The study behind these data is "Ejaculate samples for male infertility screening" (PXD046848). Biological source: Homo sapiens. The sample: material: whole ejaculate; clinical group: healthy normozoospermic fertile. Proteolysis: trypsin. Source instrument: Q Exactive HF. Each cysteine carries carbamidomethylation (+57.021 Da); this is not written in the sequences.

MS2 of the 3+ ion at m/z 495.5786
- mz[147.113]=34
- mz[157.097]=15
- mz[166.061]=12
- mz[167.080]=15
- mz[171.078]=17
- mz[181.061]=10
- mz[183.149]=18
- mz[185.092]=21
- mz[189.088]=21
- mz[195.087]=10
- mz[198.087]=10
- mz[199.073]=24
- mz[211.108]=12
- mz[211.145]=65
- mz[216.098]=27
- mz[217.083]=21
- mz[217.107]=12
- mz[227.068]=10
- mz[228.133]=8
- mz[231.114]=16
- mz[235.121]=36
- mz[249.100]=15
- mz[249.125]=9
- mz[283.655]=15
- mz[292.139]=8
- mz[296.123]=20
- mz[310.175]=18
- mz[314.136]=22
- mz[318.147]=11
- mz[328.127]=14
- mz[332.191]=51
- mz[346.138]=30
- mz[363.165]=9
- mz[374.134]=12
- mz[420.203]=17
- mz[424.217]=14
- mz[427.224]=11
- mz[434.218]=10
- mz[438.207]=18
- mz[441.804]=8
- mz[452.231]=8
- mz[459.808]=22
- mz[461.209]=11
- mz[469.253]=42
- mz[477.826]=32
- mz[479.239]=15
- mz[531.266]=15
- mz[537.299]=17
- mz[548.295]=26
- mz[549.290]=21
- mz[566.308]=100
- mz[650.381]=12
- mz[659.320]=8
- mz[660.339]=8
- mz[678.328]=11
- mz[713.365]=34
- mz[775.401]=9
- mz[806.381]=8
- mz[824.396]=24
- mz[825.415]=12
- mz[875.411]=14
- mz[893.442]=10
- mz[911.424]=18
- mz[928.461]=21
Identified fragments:
147.113  y1+ +K
332.191  y3+ +GQ
469.253  y4+ +H
566.308  y5+ +P
283.655  y5++
713.365  y6+ +F
824.396  y7+ +Q[-17.0265]
911.424  y8+ +S
211.145  b2+ +LP
427.224  b4+ +SE
452.231  y4-NH3+
893.442  y8-H2O+
183.149  a2+
292.139  PHG internal
296.123  PSE-H2O internal
314.136  PSE internal
328.127  FSQ[-17.0265]-H2O internal
346.138  FSQ[-17.0265] internal
First choice: LPSEFSQ[-17.0265]FPHGQK
Certainty: 0.70
Observed mass: 1483.714 Da